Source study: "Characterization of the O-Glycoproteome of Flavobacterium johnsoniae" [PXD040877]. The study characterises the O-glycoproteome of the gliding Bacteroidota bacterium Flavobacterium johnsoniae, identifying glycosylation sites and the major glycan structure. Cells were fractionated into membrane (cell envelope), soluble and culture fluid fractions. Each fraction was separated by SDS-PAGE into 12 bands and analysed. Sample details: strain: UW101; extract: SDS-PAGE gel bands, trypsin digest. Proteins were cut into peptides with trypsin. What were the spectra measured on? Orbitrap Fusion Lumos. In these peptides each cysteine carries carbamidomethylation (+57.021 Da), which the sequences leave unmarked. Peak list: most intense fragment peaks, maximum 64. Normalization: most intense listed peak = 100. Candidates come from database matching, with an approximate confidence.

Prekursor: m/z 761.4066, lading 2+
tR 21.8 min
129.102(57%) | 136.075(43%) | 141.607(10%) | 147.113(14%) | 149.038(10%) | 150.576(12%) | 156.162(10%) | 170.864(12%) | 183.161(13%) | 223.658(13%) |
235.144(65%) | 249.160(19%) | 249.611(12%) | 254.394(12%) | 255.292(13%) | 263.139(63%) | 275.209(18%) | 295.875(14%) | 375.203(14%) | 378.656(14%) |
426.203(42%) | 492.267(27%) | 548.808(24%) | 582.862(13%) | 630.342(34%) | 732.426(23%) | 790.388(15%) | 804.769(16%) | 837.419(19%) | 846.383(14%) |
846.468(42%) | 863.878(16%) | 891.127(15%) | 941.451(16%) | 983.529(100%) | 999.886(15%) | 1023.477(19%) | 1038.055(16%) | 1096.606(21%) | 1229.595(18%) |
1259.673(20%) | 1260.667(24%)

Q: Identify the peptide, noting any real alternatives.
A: YVYIHNADGTIKK
Est. probability: 99%
Alternative assignments: none

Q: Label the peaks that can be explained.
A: 983.529 [y9+] | 235.144 [a2+] | 263.139 [b2+] | 129.102 [y1-H2O+] | 136.075 [immonium Y] | 426.203 [b3+] | 846.468 [y8+] | 630.342 [y11++] | 492.267 [y9++] | 548.808 [y10++] | 1260.667 [y11+ M+1] | 732.426 [y7+] | 1096.606 [y10+] | 1259.673 [y11+] | 1229.595 [b11-H2O+] | 275.209 [y2+] | 790.388 [b6+] | 147.113 [y1+]

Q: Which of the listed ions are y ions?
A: y1, y2, y7, y8, y9, y10 and y11.